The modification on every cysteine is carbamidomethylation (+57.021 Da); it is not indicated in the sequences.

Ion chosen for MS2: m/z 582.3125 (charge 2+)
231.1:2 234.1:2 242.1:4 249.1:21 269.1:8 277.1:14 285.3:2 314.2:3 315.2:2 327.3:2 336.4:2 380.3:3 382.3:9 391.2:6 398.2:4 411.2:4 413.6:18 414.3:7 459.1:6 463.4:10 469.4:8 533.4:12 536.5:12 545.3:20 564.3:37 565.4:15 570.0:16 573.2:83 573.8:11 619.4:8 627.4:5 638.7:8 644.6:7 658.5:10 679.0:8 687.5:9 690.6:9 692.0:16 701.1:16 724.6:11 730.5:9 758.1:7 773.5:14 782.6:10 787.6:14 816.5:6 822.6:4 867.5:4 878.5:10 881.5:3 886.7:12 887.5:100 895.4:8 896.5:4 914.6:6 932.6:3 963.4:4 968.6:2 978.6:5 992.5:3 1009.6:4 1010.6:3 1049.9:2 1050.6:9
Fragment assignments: 269.1 (y2), 382.3 (y3), 545.3 (y4), 658.5 (y5), 773.5 (y6), 887.5 (y7), 1050.6 (y8), 277.1 (b2), 391.2 (b3), 619.4 (b5), 895.4 (b7), 1009.6 (b8), 878.5 (b7-NH3), 992.5 (b8-NH3), 249.1 (a2), 867.5 (a7), 573.2 (prec-H2O++), 896.5 (b7 13C), 1010.6 (b8 13C)
Sequences that fit:
1. LYNDLYINK(+8.01)	confident
Formula: C48[13C]6H82N10[15N]2O16
Calculated monoisotopic mass: 1162.6114 Da
Source protein: Probable uridylyltransferase SAV2171 (SAV2171, Q99S95)
Position in protein: 45-53

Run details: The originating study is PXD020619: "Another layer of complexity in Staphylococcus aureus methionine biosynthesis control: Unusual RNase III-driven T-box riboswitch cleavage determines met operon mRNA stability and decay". The sample comes from Staphylococcus aureus subsp. aureus str. Newman. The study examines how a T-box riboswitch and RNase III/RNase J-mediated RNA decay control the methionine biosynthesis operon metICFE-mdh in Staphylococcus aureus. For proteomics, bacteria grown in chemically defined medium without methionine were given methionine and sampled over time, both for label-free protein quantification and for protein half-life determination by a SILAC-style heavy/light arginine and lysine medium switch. Digest: trypsin. Fragments were measured at unit resolution, so match them within 0.5 m/z.